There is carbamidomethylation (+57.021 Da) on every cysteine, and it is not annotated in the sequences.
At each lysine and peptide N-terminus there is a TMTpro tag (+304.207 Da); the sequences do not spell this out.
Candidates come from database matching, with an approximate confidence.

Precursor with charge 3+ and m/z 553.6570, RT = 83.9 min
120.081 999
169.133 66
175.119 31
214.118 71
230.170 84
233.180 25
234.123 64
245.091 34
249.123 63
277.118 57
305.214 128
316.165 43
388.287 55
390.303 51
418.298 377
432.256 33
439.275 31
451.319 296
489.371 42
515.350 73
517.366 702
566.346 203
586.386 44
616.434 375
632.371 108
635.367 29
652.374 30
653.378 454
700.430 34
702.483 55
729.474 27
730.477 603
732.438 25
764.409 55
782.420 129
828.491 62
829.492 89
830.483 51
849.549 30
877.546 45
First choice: LVVNFESDK
Posterior probability: 0.99
Mods: only the fixed ones
Molecular formula: C63[13C]14H125N13[15N]4O22
Error: -2.7 ppm
Bond coverage: 8 of 8
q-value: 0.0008
Species: Homo sapiens
Measured neutral mass: 1657.949 Da
Order taken from the database: none
Marked peaks:
120.081 imm. F
214.118 internal VN
249.123 internal FE-CO
277.118 internal FE
305.214 intact tag
390.303 a1
418.298 b1
451.319 y1
489.371 a2
517.366 b2
566.346 y2
616.434 b3
635.367 y3-H2O
653.378 y3
702.483 a4
730.477 b4
764.409 y4-H2O
782.420 y4
849.549 a5
877.546 b5

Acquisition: Organism of origin: Homo sapiens. Digestion was done with trypsin. Run on Orbitrap Exploris 480, fragmented with HCD.